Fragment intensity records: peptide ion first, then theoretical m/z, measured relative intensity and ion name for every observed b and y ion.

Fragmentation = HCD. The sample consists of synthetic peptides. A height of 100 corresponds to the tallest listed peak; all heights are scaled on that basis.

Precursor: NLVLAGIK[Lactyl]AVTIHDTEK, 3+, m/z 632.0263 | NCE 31
147.113 | 7 "y1"; 228.134 | 100 "b2"; 276.155 | 10 "y2"; 327.203 | 59 "b3"; 371.690 | 1 "y6²⁺"
377.203 | 2 "y3"; 440.287 | 5 "b4"; 492.230 | 23 "y4"; 507.267 | 3 "y9²⁺"; 511.324 | 4 "b5"
568.345 | 5 "b6"; 607.325 | 15 "y10²⁺"; 629.289 | 25 "y5"; 633.395 | 22 "b12²⁺"; 663.867 | 4 "y11²⁺"
681.429 | 2 "b7"; 692.378 | 20 "y12²⁺"; 727.896 | 15 "y13²⁺"; 742.373 | 20 "y6"; 784.438 | 34 "y14²⁺"
833.972 | 3 "y15²⁺"; 843.421 | 47 "y7"; 942.489 | 17 "y8"; 1013.526 | 30 "y9"

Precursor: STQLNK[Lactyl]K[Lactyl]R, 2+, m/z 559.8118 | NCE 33
175.119 | 32 "y1"; 189.087 | 14 "b2"; 317.146 | 12 "b3"; 345.201 | 5 "y4²⁺"; 375.235 | 27 "y2"
401.743 | 2 "y5²⁺"; 430.230 | 4 "b4"; 465.772 | 2 "y6²⁺"; 516.296 | 2 "y7²⁺"; 544.273 | 1 "b5"
575.351 | 29 "y3"; 689.394 | 100 "y4"; 744.389 | 1 "b6"; 802.478 | 95 "y5"; 930.537 | 52 "y6"
1031.584 | 1 "y7"

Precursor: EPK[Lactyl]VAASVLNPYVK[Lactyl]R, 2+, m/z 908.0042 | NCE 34
175.119 | 20 "y1"; 375.235 | 7 "y2"; 427.219 | 20 "b3"; 474.303 | 4 "y3"; 481.277 | 3 "y7²⁺"
526.287 | 3 "b4"; 597.324 | 2 "b5"; 668.361 | 2 "b6"; 734.420 | 39 "y5"; 848.462 | 24 "y6"
961.547 | 38 "y7"; 1060.615 | 22 "y8"; 1147.647 | 55 "y9"; 1218.684 | 59 "y10"; 1289.721 | 100 "y11"
1388.790 | 25 "y12"; 1588.906 | 6 "y13"

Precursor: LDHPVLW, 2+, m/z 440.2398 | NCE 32
205.097 | 100 "y1"; 229.118 | 2 "b2"; 281.653 | 3 "b5²⁺"; 318.181 | 19 "y2"; 366.177 | 82 "b3"
417.250 | 1 "y3"; 463.230 | 16 "b4"; 514.302 | 5 "y4"; 562.298 | 79 "b5"; 675.382 | 48 "b6"
766.388 | 2 "y6"

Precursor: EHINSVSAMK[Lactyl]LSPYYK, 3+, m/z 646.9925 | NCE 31
147.113 | 82 "y1"; 267.109 | 25 "b2"; 285.650 | 2 "y4²⁺"; 310.176 | 44 "y2"; 380.193 | 27 "b3"
473.239 | 8 "y3"; 485.227 | 5 "b9²⁺"; 485.766 | 2 "y7²⁺"; 494.236 | 8 "b4"; 551.286 | 15 "y8²⁺"
570.292 | 65 "y4"; 581.268 | 14 "b5"; 585.285 | 7 "b10²⁺"; 630.321 | 38 "y10²⁺"; 657.324 | 100 "y5"
679.855 | 5 "y11²⁺"; 680.336 | 23 "b6"; 723.371 | 1 "y12²⁺"; 767.368 | 11 "b7"; 770.408 | 96 "y6"
780.392 | 6 "y13²⁺"; 815.401 | 10 "b14²⁺"; 838.405 | 30 "b8"; 969.446 | 32 "b9"; 970.524 | 29 "y7"
1101.565 | 9 "y8"; 1169.562 | 9 "b10"; 1172.602 | 6 "y9"; 1259.634 | 1 "y10"

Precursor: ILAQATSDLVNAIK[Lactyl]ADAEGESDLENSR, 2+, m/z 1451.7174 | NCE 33
175.119 | 33 "y1"; 227.175 | 51 "b2"; 262.151 | 17 "y2"; 298.213 | 19 "b3"; 376.194 | 45 "y3"
426.271 | 25 "b4"; 497.308 | 17 "b5"; 505.237 | 30 "y4"; 598.356 | 10 "b6"; 618.321 | 100 "y5"
733.348 | 21 "y6"; 800.415 | 54 "b8"; 820.380 | 50 "y7"; 913.499 | 20 "b9"; 949.422 | 13 "y8"
1006.444 | 81 "y9"; 1135.486 | 28 "y10"; 1197.647 | 20 "b12"; 1206.523 | 86 "y11"; 1321.550 | 59 "y12"
1392.587 | 75 "y13"; 1592.703 | 75 "y14"; 1705.787 | 20 "y15"; 1776.825 | 21 "y16"; 1890.868 | 21 "y17"
1989.936 | 8 "y18"

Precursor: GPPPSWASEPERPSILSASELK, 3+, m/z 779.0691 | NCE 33
147.113 | 9 "y1"; 155.081 | 62 "b2"; 252.134 | 11 "b3"; 260.197 | 14 "y2"; 349.187 | 2 "b4"
389.239 | 2 "y3"; 436.219 | 1 "b5"; 476.271 | 5 "y4"; 547.309 | 3 "y5"; 600.851 | 1 "y11²⁺"
622.298 | 1 "b6"; 634.341 | 5 "y6"; 693.336 | 1 "b7"; 713.899 | 7 "y13²⁺"; 747.425 | 2 "y7"
778.420 | 1 "y14²⁺"; 821.936 | 6 "y15²⁺"; 857.455 | 11 "y16²⁺"; 860.509 | 1 "y8"; 950.494 | 6 "y17²⁺"
994.010 | 10 "y18²⁺"; 1042.537 | 60 "y19²⁺"; 1044.594 | 5 "y10"; 1091.063 | 100 "y20²⁺"; 1139.589 | 1 "y21²⁺"
1200.695 | 3 "y11"; 1426.790 | 10 "y13"; 1555.833 | 2 "y14"; 1642.865 | 3 "y15"; 1713.902 | 2 "y16"
1987.013 | 1 "y18"

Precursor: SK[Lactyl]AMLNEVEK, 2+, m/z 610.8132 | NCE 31
147.113 | 27 "y1"; 276.155 | 17 "y2"; 288.155 | 73 "b2"; 359.193 | 55 "b3"; 375.224 | 9 "y3"
431.721 | 1 "y7²⁺"; 473.239 | 2 "b8²⁺"; 504.266 | 7 "y4"; 567.297 | 13 "y9²⁺"; 603.317 | 6 "b5"
618.309 | 22 "y5"; 717.360 | 4 "b6"; 731.393 | 28 "y6"; 862.434 | 43 "y7"; 933.471 | 100 "y8"
1133.587 | 1 "y9"

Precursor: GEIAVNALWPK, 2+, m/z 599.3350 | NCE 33
147.113 | 25 "y1"; 187.071 | 63 "b2"; 244.166 | 100 "y2"; 300.155 | 61 "b3"; 371.193 | 20 "b4"
430.245 | 57 "y3"; 543.329 | 11 "y4"; 614.366 | 18 "y5"; 655.341 | 28 "b7"; 728.409 | 52 "y6"
768.425 | 4 "b8"; 827.477 | 58 "y7"; 898.515 | 80 "y8"; 1011.599 | 13 "y9"